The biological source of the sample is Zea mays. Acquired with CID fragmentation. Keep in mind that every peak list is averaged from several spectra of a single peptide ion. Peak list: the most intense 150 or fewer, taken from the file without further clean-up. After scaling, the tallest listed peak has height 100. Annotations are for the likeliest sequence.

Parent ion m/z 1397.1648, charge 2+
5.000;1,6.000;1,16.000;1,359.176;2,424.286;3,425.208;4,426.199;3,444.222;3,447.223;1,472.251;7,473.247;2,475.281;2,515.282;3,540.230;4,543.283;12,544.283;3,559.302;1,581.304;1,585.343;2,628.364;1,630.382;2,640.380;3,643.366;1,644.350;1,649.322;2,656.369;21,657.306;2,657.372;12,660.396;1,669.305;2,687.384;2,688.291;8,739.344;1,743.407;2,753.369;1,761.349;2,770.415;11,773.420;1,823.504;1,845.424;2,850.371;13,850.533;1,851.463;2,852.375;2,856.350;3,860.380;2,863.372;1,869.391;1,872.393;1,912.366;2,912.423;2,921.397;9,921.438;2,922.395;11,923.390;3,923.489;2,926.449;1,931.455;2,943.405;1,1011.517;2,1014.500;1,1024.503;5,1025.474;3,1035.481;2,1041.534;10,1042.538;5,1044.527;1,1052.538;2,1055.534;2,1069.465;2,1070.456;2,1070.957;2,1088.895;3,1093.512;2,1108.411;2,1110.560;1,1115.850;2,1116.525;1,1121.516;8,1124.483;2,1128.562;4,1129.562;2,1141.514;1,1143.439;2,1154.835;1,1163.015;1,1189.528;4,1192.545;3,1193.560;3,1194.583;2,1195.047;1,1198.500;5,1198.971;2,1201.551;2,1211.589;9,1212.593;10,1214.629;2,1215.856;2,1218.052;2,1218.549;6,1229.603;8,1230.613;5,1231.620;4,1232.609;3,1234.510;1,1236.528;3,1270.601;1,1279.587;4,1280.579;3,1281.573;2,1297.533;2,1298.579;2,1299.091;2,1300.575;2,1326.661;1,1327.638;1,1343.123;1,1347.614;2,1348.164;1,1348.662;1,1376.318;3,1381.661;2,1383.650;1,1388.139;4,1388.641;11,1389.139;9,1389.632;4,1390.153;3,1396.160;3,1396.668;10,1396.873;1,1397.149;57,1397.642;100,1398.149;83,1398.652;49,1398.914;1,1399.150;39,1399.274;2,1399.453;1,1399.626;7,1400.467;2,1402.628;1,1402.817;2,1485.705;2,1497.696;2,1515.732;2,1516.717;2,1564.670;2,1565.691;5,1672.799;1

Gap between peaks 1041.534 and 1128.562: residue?
Between the peaks lies a gap of 87.028, matching serine (S), for which the residue mass is 87.032.

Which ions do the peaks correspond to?
y3 425.208, y4 540.230, y6 850.371, y7 921.397, y9 1121.516, y10 1192.545, y11 1279.587, y14 1564.670, y17^2 926.449, y20^2 1069.465, y23^2 1218.052, y25^2 1347.614, b3 359.176, b4 472.251, b5 543.283, b6 656.369, b7 770.415, b10 1041.534, b11 1128.562, b12 1229.603, b13 1326.661, b14 1383.650, b17 1672.799, y5-18 669.305, b7-17 753.369, b10-17 1024.503, b11-18 1110.560, b12-18 1211.589, b12-17 1212.593, b15-17 1497.696, p-18^2 1388.139, p-17^2 1388.641, p^2 1397.149, int(VC[Carbamidomethyl]LA) 444.222, b4 iso1 473.247, b5 iso1 544.283, b6 iso1 657.372, y7 iso1 922.395, y7 iso2 923.390, b10 iso1 1042.538, b11 iso1 1129.562, y10 iso1 1193.560, y10 iso2 1194.583, b12 iso1 1230.613, b12 iso2 1231.620, b12 iso3 1232.609, y11 iso1 1280.579, y11 iso2 1281.573, p-17^2 iso1 1389.139, p-17^2 iso2 1389.632, p-17^2 iso3 1390.153, p^2 iso1 1397.642, p^2 iso2 1398.149, p^2 iso3 1398.652

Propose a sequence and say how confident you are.
  VVC[Carbamidomethyl]LAINN[Deamidated]GVSTPGMSASLAYFDSYR [very likely]
  VVC[Carbamidomethyl]LAIN[Deamidated]NGVSTPGMSASLAYFDSYR [long shot]
The site of the modification is ambiguous.

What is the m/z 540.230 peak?
The identity of the m/z 540.230 peak is y4: the last 4 residues (DSYR), charge 1+.

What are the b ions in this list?
b3, b4, b5, b6, b7, b10, b11, b12, b13, b14 and b17.

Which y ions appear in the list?
y3, y4, y6, y7, y9, y10, y11, y14, y17, y20, y23 and y25.